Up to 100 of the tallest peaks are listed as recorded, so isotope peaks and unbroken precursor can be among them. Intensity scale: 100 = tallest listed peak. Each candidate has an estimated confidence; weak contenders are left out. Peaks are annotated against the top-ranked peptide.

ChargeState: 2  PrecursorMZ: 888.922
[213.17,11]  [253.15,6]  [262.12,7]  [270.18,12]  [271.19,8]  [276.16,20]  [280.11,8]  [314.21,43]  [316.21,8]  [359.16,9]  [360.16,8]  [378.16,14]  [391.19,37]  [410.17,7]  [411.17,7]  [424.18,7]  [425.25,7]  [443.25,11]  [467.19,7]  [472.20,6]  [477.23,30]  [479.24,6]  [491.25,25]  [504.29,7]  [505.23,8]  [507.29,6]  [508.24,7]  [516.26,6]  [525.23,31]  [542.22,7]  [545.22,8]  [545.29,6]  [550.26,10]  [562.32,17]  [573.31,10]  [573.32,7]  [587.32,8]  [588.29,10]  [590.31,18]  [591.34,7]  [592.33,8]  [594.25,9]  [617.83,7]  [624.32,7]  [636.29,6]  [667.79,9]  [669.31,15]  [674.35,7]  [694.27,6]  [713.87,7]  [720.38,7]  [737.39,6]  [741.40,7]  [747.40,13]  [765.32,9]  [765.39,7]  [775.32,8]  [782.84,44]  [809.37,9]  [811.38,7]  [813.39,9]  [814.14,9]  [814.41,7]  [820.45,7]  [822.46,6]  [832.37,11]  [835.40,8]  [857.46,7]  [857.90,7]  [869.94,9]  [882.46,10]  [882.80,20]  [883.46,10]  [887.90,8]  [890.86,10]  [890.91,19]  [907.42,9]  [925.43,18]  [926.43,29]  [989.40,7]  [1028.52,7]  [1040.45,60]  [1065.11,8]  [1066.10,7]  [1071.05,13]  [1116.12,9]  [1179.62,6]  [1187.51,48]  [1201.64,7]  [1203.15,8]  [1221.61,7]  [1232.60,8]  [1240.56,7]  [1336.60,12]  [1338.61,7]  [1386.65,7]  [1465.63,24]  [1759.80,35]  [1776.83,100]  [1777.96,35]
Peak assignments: 1776.83 (parent) | 1040.45 (y8) | 1187.51 (y9) | 782.84 (y12^2+) | 314.21 (b3) | 391.19 (y3) | 525.23 (TEFF internal) | 477.23 (VTEF internal) | 276.16 (y2) | 925.43 (y7) | 590.31 (b5) | 562.32 (a5) | 378.16 (TEF internal) | 832.37 (y13^2+) | 443.25 (b4) | 594.25 (y9^2+) | 667.79 (y10^2+) | 907.42 (y7-H2O) | 424.18 (EFF internal) | 425.25 (b4-H2O) | 1386.65 (b11) | 811.38 (y6) | 737.39 (b6)
Leading candidate: LVTEFFDNC(cam)FIDTR
P(correct): 99%
Modified residues: carbamidomethylation on C9 | Formula: C80H117N19O25S | Bond coverage: 10 of 13 | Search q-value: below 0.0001 | Organism: Flavobacterium johnsoniae | Measured neutral mass: 1775.829 Da

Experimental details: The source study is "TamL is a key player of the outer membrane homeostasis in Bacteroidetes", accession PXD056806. Organism: Flavobacterium johnsoniae. Conditions of this sample: medium: CYE medium. For digestion, trypsin was used. Spectra from timsTOF Pro.